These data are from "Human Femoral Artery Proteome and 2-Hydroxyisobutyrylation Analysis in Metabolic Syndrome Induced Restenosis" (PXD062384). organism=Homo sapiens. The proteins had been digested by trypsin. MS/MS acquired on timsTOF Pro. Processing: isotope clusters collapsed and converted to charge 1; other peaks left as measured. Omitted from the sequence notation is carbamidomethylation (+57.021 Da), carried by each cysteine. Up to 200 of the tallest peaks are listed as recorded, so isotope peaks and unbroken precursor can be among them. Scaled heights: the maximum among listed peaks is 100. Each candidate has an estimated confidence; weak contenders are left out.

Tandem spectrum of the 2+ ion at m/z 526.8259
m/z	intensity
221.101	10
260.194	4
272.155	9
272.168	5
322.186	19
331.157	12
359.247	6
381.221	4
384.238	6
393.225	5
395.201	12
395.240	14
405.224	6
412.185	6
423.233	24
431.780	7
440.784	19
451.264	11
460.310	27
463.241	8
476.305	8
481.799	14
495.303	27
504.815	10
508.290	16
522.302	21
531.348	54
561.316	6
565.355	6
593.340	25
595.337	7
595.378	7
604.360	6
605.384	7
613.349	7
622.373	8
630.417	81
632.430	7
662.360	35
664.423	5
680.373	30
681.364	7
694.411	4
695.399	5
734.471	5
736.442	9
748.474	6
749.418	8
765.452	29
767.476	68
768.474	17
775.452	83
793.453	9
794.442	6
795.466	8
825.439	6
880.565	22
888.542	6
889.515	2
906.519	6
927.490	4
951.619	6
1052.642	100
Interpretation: TALHVASLIK [high, 99%]
Mods: none
Elemental formula: C48H85N13O13
Calculated mass: 1051.6390 Da
Error: -1.6 ppm
Bond coverage: 8 of 9
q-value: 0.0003
Taxon: Homo sapiens
Specificity: one end was not made by the enzyme
Residues whose order the peaks leave open: I9-K10
Peak identities: 260.194 -> y2 | 322.186 -> int(ALH) | 384.238 -> y7^2 | 395.201 -> int(HVAS) | 395.240 -> a4 | 405.224 -> b4-H2O | 423.233 -> b4 | 431.780 -> y8-H2O^2 | 440.784 -> y8^2 | 460.310 -> y4 | 476.305 -> y9^2 | 522.302 -> b5 | 531.348 -> y5 | 593.340 -> b6 | 630.417 -> y6 | 662.360 -> b7-H2O | 680.373 -> b7 | 767.476 -> y7 | 768.474 -> y7 isotope | 775.452 -> b8-H2O | 793.453 -> b8 | 880.565 -> y8 | 1052.642 -> precursor